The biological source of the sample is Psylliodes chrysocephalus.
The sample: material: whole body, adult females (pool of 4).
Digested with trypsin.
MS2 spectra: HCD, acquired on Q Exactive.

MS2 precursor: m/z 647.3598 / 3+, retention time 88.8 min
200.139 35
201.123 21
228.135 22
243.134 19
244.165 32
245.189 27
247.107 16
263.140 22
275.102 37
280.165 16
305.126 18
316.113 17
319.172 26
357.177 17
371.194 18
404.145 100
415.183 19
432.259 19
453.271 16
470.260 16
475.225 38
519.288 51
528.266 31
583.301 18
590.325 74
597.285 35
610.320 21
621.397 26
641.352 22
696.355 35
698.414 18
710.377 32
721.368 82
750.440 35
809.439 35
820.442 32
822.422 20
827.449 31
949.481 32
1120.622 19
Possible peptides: {"PSLPLLELQEVMASISGR": 0.90}
PTMs: none; Molecular formula: C85H146N22O27S; Calculated mass: 1939.0448 Da; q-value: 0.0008; Protein: Acetyl-CoA carboxylase (PSYICH_LOCUS350, A0A9P0CJ11); Specificity: one end was not made by the enzyme; Stretches of unproven order: P1-L6, L8-Q9, S16-R18
Assigned peaks: 319.172 y3; 432.259 y4; 519.288 y5; 590.325 y6; 721.368 y7; 820.442 y8; 949.481 y9; 621.397 b6; 750.440 b7; 1120.622 b10; 280.165 b3-H2O; 641.352 precursor-H2O^3; 357.177 QEV internal; 371.194 ELQ internal; 453.271 PLLE internal; 470.260 LQEV internal